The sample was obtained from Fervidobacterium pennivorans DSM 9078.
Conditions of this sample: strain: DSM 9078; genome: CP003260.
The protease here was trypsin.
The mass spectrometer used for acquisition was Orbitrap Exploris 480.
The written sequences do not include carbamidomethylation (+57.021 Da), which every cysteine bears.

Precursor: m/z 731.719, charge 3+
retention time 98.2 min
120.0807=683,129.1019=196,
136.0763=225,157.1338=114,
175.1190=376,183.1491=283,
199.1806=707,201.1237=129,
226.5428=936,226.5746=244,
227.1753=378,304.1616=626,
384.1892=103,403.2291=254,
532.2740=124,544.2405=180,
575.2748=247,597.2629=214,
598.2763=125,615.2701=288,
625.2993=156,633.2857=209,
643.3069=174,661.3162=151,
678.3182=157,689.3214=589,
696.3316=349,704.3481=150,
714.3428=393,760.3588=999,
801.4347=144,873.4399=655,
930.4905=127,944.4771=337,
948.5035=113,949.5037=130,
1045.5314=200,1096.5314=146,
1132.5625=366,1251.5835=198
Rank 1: ILSSASIEFLSTAIANGDVER
Estimated confidence: confident, 99%
Elemental formula: C95H157N25O34
Monoisotopic mass: 2192.1325 Da
Intensity explained: 58%
Bond coverage: 13 of 20
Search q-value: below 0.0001
Protein match: Holliday junction branch migration complex subunit RuvA (ruvA, H9UC70)
Taxon: Fervidobacterium pennivorans
Fragment matches: Imm-F (120.0807), y1 (175.1190), a2 (199.1806), LS internal (201.1237), b2 (227.1753), y2 (304.1616), y3 (403.2291), y5 (575.2748), y6 (689.3214), y7 (760.3588), b8 (801.4347), y8 (873.4399), b9-H2O (930.4905), y9 (944.4771), b9 (948.5035), b9 isotope (949.5037), y10 (1045.5314), y11 (1132.5625)